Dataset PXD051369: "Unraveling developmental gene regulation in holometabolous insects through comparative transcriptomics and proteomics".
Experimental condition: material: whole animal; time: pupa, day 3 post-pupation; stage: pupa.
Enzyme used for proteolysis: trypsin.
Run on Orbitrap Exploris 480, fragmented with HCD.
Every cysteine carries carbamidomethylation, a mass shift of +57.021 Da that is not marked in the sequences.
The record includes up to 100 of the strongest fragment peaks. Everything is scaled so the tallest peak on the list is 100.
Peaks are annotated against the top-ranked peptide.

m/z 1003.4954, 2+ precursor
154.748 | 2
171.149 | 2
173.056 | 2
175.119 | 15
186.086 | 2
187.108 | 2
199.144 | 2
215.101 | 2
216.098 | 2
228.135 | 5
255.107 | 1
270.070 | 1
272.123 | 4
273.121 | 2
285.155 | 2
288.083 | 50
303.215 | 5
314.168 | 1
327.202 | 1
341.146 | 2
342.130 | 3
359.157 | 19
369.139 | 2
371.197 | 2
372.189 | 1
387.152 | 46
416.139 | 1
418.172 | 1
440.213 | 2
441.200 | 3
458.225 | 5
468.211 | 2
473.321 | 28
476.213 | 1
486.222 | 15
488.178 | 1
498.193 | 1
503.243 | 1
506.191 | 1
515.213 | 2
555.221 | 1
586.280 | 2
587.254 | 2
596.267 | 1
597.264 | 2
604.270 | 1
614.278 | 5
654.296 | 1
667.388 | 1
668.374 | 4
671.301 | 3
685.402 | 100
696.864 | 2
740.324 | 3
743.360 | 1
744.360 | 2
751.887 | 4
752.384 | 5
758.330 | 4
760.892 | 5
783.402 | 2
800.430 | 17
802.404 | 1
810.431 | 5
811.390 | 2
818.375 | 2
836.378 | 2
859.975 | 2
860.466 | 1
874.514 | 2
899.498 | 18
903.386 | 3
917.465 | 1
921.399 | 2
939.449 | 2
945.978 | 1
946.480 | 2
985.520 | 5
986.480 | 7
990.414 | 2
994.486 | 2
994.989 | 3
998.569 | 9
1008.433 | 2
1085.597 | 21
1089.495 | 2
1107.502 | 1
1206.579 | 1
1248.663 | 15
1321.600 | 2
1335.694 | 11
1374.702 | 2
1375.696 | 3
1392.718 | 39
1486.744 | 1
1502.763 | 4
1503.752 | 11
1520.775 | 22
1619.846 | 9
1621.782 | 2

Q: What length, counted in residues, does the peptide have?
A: Number of residues: 19.

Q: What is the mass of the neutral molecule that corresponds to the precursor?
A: (m/z − 1.00728) × 2 = 2004.976 Da.

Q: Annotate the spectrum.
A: y6 (685.402); b3 (288.083); b4 (387.152); y13 (1392.718); y4 (473.321); y14 (1520.775); y10 (1085.597); a4 (359.157); y8 (899.498); y7 (800.430); y11 (1248.663); y1 (175.119); b5 (486.222); y14-NH3 (1503.752); y12 (1335.694); y9 (998.569); y15 (1619.846); a5 (458.225); y14²⁺ (760.892); int. VQ (228.135); y2 (303.215); y14-NH3²⁺ (752.384); y15²⁺ (810.431); b6 (614.278); b8 (758.330); y14-H2O (1502.763); y6-NH3 (668.374); int. GDV (272.123); y14-H2O²⁺ (751.887); b7 (671.301); precursor-NH3²⁺ (994.989); b9-H2O (903.386); b8-H2O (740.324); y13-NH3 (1375.696); b4-H2O (369.139); int. SV (187.108); b9 (921.399); b10-H2O (990.414); int. GDVV (371.197); b5-H2O (468.211); y13-H2O (1374.702); int. VV (199.144); precursor-H2O²⁺ (994.486); y18²⁺+i (946.480); int. QGS (273.121); b2 (173.056); y13²⁺ (696.864); int. VV-CO (171.149); b13 (1321.600); y7-NH3 (783.402); b10 (1008.433); int. VQG (285.155); int. DV (215.101); b11-H2O (1089.495); int. VQGS (372.189); y18²⁺ (945.978); int. VVQ (327.202); b6-H2O (596.267); b12 (1206.579); b3-H2O (270.070); b11 (1107.502); y6-H2O (667.388)

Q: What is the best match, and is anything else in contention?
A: DGDVVQGSYSVVDPDGIKR, 99%

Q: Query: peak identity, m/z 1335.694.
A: m/z: 1335.694 | Ion: y12 | Description: the last 12 residues (SYSVVDPDGIKR), charge 1+

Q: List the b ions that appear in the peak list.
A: b2, b3, b4, b5, b6, b7, b8, b9, b10, b11, b12 and b13.

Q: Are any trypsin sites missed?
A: Number missed: 1, directly after K18.